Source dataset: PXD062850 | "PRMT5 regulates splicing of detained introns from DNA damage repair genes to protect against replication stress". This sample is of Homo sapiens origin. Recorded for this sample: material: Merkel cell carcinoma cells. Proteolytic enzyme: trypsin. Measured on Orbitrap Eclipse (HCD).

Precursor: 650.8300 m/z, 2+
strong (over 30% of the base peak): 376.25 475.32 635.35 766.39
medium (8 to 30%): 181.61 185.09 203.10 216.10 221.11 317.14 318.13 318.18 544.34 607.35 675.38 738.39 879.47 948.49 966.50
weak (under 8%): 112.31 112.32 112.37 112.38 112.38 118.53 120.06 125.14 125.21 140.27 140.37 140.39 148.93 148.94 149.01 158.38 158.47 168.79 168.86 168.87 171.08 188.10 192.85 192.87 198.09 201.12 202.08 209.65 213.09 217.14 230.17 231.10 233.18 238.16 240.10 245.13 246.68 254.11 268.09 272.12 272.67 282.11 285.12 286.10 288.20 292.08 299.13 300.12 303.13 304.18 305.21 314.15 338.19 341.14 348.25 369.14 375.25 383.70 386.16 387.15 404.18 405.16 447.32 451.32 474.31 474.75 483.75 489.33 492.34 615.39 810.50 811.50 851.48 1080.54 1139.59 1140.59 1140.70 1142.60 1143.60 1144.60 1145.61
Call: (tmtpro)-AVC(cam)MLSNTT
How sure: 99%
Close rivals: none
Monoisotopic mass: 1299.6487 Da | Mass error: -2.5 ppm | Cleavages seen: 8 of 8 | Neutral mass: 1299.645 Da | Order not shown by the fragments: none
Assigned peaks: 120.06 (y1), 221.11 (y2), 376.25 (b1), 475.32 (b2), 635.35 (b3), 766.39 (b4), 879.47 (b5), 966.50 (b6), 1080.54 (b7), 203.10 (y2-H2O), 317.14 (y3-H2O), 318.13 (y3-NH3), 404.18 (y4-H2O), 405.16 (y4-NH3), 948.49 (b6-H2O), 348.25 (a1), 447.32 (a2), 607.35 (a3), 738.39 (a4), 851.48 (a5), 188.10 (internal NT-CO), 198.09 (internal NT-H2O), 201.12 (internal LS), 202.08 (internal SN), 216.10 (internal NT), 217.14 (internal ML-CO), 245.13 (internal ML), 285.12 (internal SNT-H2O), 292.08 (internal C(cam)M), 303.13 (internal SNT), 305.21 (whole tag)